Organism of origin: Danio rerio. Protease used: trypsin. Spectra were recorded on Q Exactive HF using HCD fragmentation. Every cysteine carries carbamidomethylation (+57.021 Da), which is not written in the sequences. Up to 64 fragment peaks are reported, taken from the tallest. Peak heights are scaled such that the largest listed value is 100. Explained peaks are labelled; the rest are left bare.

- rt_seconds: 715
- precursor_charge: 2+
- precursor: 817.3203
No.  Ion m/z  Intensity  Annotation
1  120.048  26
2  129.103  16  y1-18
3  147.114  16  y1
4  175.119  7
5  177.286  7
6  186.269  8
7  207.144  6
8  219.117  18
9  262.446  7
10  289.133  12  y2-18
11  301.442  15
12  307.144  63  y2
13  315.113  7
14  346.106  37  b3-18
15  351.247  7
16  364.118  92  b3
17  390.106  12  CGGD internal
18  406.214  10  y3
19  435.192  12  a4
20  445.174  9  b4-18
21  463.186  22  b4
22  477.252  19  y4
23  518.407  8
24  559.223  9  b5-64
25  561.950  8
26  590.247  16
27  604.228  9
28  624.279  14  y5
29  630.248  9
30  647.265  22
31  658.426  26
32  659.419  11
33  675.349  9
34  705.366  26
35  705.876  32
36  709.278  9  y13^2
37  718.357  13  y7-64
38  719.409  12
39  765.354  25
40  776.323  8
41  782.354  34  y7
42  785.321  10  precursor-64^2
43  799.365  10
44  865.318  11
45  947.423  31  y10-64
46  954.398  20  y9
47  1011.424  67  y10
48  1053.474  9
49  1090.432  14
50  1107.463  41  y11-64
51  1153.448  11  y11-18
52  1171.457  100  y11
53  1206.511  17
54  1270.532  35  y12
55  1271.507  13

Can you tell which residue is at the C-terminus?
The residue is lysine (K).

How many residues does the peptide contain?
Peptide length = 15 residues.

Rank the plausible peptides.
DTM[Oxidation]VCGGDGTM[Oxidation]AVCK
Conf.: secure

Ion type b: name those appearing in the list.
b3 and b4.